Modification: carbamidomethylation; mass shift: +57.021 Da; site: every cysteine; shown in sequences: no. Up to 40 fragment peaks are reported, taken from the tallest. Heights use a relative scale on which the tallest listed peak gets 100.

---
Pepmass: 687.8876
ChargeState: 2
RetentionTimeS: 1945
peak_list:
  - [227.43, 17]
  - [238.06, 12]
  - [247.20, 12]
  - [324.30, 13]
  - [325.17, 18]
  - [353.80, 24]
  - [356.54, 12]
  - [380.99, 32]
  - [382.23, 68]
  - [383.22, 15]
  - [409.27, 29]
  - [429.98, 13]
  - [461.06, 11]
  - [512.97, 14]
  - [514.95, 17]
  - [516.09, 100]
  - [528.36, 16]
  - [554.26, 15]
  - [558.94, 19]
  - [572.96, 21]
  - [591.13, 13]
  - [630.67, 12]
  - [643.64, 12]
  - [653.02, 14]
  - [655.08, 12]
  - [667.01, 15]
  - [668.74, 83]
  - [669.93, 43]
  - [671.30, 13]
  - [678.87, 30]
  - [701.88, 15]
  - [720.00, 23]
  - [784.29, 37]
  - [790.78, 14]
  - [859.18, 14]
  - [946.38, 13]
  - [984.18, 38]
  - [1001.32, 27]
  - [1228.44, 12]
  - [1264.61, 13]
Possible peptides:
#1 GAYVSLEPALVQK	0.90
Mods: none | Formula: C63H103N15O19 | Mass error: +3.8 ppm | Backbone bonds with an ion: 5 of 12 | Source protein: YlxR domain-containing protein (C8U37_1095, A0A2T5IKA5) | Precursor neutral mass: 1373.761 Da | Order not fixed by the main ion series: G1-V4, S5-L6, P8-L10, V11-Q12
Marked peaks: 572.96 -> b6-H2O, 591.13 -> b6, 655.08 -> y6, 678.87 -> precursor-H2O++, 720.00 -> b7, 784.29 -> y7, 984.18 -> y9, 1001.32 -> b10, 1228.44 -> b12

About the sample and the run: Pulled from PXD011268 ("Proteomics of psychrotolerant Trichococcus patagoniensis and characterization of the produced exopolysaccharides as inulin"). The origin of the sample is Trichococcus patagoniensis. Recorded for this sample: strain: DSM 18806T; material: cells; treatment: growth at 30 °C; extract: French press lysate, in-gel tryptic digest; fraction: gel slice d. Digestion: trypsin. Instrument = LTQ Orbitrap; fragmentation = CID. Expect fragment mass errors of up to 0.5 m/z.